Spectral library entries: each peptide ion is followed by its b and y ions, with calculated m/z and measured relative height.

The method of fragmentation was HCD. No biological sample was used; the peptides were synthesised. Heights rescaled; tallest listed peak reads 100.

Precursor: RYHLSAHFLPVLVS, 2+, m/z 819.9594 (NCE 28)
1434.800(2) b12
1321.716(3) b11
1125.595(61) b9
1012.511(16) b8
911.535(2) y8
865.443(12) b7
767.438(17) b13 2+
728.384(6) b6
717.904(50) b12 2+
661.362(83) b11 2+
657.347(2) b5
627.408(2) y6
611.828(32) b10 2+
570.315(3) b4
563.301(100) b9 2+
514.324(21) y5
506.759(65) b8 2+
457.231(1) b3
433.225(32) b7 2+
417.271(1) y4
320.172(1) b2
318.202(3) y3

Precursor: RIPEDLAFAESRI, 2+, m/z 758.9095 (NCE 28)
1360.711(13) y12
1247.627(28) y11
1229.616(7) b11
1142.584(65) b10
1021.531(12) y9
1013.541(9) b9
942.504(10) b8
906.504(81) y8
795.436(11) b7
793.420(8) y7
724.399(6) b6
722.383(9) y6
693.362(41) b12 2+
624.317(13) y11 2+
611.315(100) b5
496.288(13) b4
375.235(82) y3
270.192(19) b2

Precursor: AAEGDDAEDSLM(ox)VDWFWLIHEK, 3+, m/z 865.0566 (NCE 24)
1719.856(1) y13
1519.740(6) y11
1435.553(4) b14
1372.705(7) y10
1273.636(13) y9
1261.563(2) y21 2+
1226.044(44) y20 2+
1221.458(2) b12
1161.523(100) y19 2+
1158.609(10) y8
1133.012(20) y18 2+
1075.499(36) y17 2+
1017.985(37) y16 2+
982.467(48) y15 2+
972.530(14) y7
917.945(45) y14 2+
860.432(16) y13 2+
825.462(14) y6
816.916(5) y12 2+
760.374(8) y11 2+
759.279(2) b8
686.856(5) y10 2+
639.382(10) y5
637.322(2) y9 2+
630.237(2) b7
579.808(2) y8 2+
559.199(8) b6
526.298(9) y4
486.769(1) y7 2+
444.173(8) b5
413.214(17) y3
329.146(6) b4
276.155(5) y2
272.124(16) b3
147.113(2) y1
143.081(40) b2

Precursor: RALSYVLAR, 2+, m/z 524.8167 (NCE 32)
892.525(62) y8
874.515(56) b8
821.488(27) y7
803.477(49) b7
708.404(21) y6
690.393(66) b6
621.372(9) y5
591.325(27) b5
458.309(6) y4
428.262(3) b4
402.242(3) b7 2+
359.240(4) y3
345.700(9) b6 2+
341.230(2) b3
246.156(6) y2
228.146(4) b2
175.119(100) y1